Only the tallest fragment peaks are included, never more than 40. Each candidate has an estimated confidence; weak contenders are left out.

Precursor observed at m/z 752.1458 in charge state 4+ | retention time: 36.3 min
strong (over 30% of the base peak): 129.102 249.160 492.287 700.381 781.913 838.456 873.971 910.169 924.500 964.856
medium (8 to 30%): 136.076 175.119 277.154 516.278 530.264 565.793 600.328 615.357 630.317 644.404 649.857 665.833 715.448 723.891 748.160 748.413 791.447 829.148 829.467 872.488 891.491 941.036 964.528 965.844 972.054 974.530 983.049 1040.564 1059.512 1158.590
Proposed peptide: KLAEKGDMDAVTALYTVTDLPEAELRR - 0.90
PTMs: none
Backbone bonds with an ion: 10 of 26
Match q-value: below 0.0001
Protein match: Sel1 domain protein repeat-containing protein (Amuc_2163, B2UPU2)
Taxon: Akkermansia muciniphila
Assignments: imm Y 136.076, y1 175.119, int. LY-CO 249.160, int. LY 277.154, y8++ 492.287, b10++ 530.264, y10++ 600.328, b12++ 630.317, y11++ 649.857, b13++ 665.833, y12++ 700.381, y13++ 781.913, y14++ 838.456, y15++ 873.971, y16++ 924.500, b10 1059.512, b11 1158.590

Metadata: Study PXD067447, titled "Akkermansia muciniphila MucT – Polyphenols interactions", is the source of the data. Species of origin: Akkermansia muciniphila ATCC BAA-835. For digestion, trypsin was used. The instrument in this experiment was Orbitrap Exploris 480; ions were fragmented by HCD.